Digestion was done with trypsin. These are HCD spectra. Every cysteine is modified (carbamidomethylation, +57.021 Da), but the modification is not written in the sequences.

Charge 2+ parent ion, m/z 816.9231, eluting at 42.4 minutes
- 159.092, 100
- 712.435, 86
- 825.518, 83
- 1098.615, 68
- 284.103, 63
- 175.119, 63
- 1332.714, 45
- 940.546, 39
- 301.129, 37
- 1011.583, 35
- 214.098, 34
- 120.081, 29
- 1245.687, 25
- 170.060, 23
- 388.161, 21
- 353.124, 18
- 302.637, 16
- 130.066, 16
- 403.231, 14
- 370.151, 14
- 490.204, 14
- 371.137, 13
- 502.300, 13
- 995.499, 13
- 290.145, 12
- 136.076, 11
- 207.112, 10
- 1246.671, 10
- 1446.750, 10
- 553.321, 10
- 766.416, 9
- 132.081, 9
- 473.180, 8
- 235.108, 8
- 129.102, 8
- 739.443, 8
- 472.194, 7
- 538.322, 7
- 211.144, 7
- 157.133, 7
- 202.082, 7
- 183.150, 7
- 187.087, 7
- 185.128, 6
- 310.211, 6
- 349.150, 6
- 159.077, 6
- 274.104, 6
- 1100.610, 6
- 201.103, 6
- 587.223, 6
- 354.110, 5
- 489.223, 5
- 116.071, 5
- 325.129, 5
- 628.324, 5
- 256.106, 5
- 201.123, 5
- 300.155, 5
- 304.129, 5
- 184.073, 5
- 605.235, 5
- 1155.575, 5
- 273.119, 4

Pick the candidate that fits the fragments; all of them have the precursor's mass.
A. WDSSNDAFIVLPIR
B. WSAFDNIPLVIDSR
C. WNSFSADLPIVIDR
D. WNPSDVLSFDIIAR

Candidate C. b and y ions matched in the spectrum: 2 for A, 2 for B, 14 for C and 4 for D.

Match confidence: very high
Peak identities: 175.119 [y1]; 290.145 [y2]; 403.231 [y3]; 502.300 [y4]; 712.435 [y6]; 825.518 [y7]; 940.546 [y8]; 1011.583 [y9]; 1098.615 [y10]; 1245.687 [y11]; 1332.714 [y12]; 1446.750 [y13]; 301.129 [b2]; 388.161 [b3]; 273.119 [y2-NH3]; 284.103 [b2-NH3]; 370.151 [b3-H2O]; 371.137 [b3-NH3]; 605.235 [b5-NH3]; 159.077 [int(SA)]; 183.150 [int(LP-CO)]; 184.073 [int(NS-H2O)]; 202.082 [int(NS)]; 207.112 [int(SF-CO)]; 211.144 [int(LP)]; 235.108 [int(SF)]; 274.104 [int(SAD)]; 300.155 [int(ADL)]; 310.211 [int(PIV)]; 349.150 [int(NSF)]; 538.322 [int(PIVID)]; 120.081 [F immonium]; 159.092 [W immonium]